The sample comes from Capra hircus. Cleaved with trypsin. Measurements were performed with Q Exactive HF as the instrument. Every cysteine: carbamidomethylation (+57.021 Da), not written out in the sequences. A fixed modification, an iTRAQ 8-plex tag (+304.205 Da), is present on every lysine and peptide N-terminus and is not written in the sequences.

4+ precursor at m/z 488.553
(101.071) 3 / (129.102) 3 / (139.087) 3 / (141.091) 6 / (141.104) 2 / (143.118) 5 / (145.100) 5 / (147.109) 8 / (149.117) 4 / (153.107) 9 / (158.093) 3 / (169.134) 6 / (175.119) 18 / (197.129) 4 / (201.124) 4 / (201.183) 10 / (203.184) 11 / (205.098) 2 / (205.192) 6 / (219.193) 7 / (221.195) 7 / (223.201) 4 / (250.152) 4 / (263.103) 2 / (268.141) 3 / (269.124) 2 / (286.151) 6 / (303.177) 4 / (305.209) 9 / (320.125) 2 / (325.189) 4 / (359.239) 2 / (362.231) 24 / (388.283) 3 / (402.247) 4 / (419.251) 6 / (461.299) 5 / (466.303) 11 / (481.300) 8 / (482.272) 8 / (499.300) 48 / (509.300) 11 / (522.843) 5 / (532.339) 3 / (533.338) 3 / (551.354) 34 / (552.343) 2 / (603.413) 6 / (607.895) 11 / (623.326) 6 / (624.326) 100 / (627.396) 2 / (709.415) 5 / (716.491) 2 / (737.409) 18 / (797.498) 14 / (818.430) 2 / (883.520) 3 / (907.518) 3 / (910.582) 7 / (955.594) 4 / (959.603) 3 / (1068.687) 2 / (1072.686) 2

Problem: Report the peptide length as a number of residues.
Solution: 12 residues in total.

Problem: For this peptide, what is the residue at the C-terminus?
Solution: R (arginine).

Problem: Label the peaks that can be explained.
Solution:
- 175.119: y1+ +R
- 303.177: y2+ +Q
- 402.247: y3+ +V
- 499.300: y4+ +P
- 250.152: y4++
- 466.303: y5++ +K
- 522.843: y6++ +I
- 551.354: y7++ +G
- 607.895: y8++ +L
- 362.231: b1+ +G
- 509.300: b2+ +F
- 624.326: b3+ +D
- 737.409: b4+ +I
- 907.518: b6+ +LG
- 158.093: y1-NH3+
- 286.151: y2-NH3+
- 482.272: y4-NH3+
- 481.300: a2+
- 709.415: a4+
- 169.134: int. PV-CO
- 197.129: int. PV
- 263.103: int. FD
- 325.189: int. PVQ
- 603.413: int. GIK
- 716.491: int. LGIK
- 101.071: immonium Q
- 305.209: cleaved tag

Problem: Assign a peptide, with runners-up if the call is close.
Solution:
1. GFDILGIKPVQR [0.99]

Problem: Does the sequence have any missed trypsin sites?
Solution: No site was missed.

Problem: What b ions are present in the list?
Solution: b1, b2, b3, b4 and b6.